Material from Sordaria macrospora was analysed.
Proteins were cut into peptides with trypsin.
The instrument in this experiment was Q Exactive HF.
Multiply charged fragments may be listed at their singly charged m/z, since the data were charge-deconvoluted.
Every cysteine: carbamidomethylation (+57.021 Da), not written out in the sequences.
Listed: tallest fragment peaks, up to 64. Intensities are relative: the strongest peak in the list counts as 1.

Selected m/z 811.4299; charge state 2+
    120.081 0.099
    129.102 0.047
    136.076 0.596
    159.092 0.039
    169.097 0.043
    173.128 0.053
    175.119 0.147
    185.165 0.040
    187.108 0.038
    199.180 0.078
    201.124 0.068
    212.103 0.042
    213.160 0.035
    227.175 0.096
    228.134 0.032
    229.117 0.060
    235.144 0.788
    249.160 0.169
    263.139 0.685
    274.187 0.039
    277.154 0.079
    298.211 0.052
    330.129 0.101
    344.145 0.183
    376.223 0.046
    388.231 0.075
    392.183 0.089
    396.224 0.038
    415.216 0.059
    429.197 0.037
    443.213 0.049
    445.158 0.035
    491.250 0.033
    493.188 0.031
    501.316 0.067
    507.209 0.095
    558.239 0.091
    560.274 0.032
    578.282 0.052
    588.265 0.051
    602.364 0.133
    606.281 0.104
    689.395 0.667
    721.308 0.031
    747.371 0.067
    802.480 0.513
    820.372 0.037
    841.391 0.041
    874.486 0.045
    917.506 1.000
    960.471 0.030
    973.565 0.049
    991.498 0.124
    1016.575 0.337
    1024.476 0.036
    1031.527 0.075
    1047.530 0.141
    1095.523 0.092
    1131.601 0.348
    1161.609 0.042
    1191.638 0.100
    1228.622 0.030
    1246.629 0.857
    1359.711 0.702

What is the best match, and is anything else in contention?
VYLDDVDISTLNVR
Conf.: confident

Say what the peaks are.
m/z 136.076: imm Y
m/z 173.128: IS-CO internal
m/z 175.119: y1
m/z 201.124: IS internal
m/z 228.134: LN internal
m/z 229.117: LD internal
m/z 235.144: a2
m/z 249.160: YL-CO internal
m/z 263.139: b2
m/z 274.187: y2
m/z 277.154: YL internal
m/z 330.129: DDV internal
m/z 344.145: LDD internal
m/z 376.223: b3
m/z 388.231: y3
m/z 392.183: YLD internal
m/z 415.216: VDIS internal
m/z 443.213: LDDV internal
m/z 445.158: DDVD internal
m/z 491.250: b4
m/z 501.316: y4
m/z 507.209: YLDD internal
m/z 578.282: a5
m/z 588.265: b5-H2O
m/z 602.364: y5
m/z 606.281: b5
m/z 689.395: y6
m/z 802.480: y7
m/z 820.372: b7
m/z 917.506: y8
m/z 1016.575: y9
m/z 1131.601: y10
m/z 1228.622: y11-H2O
m/z 1246.629: y11
m/z 1359.711: y12

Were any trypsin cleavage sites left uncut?
Missed cleavages: none.

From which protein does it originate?
Leptomycin B resistance protein pmd1 (SMACR_02009, A0A8S8ZYI5), residues 488 to 501.

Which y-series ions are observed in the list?
y1, y2, y3, y4, y5, y6, y7, y8, y9, y10, y11 and y12.